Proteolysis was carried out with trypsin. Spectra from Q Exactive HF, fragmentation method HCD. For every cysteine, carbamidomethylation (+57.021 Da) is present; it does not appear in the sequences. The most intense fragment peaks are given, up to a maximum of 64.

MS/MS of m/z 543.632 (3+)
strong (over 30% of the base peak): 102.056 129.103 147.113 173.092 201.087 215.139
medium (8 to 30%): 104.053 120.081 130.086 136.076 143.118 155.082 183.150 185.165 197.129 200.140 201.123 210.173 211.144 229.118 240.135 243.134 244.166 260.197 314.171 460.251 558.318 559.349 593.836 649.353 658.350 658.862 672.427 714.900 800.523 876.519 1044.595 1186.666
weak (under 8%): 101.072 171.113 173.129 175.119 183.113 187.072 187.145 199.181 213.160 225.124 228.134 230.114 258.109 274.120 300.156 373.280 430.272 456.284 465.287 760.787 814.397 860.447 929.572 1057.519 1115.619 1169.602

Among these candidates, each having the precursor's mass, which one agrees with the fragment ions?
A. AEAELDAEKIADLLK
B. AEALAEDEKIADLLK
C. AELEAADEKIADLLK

Result: C, AELEAADEKIADLLK. Series b and y, matched ions: 13 for A, 12 for B and 18 for C.

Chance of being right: 0.99
Fragment annotation: 102.056 (imm E), 129.103 (y1-H2O), 130.086 (y1-NH3), 147.113 (y1), 173.092 (a2), 187.072 (int AD), 187.145 (y3++), 201.087 (b2), 201.123 (int DL-CO), 215.139 (int EL-CO), 225.124 (int EL-H2O), 229.118 (int DL), 243.134 (int EL), 258.109 (int AAD), 260.197 (y2), 300.156 (int IAD), 314.171 (b3), 373.280 (y3), 456.284 (y8-H2O++), 465.287 (y8++), 558.318 (y10++), 559.349 (y5), 593.836 (y11++), 649.353 (y12-H2O++), 658.350 (y12++), 672.427 (y6), 714.900 (y13++), 800.523 (y7), 929.572 (y8), 1044.595 (y9), 1115.619 (y10), 1186.666 (y11)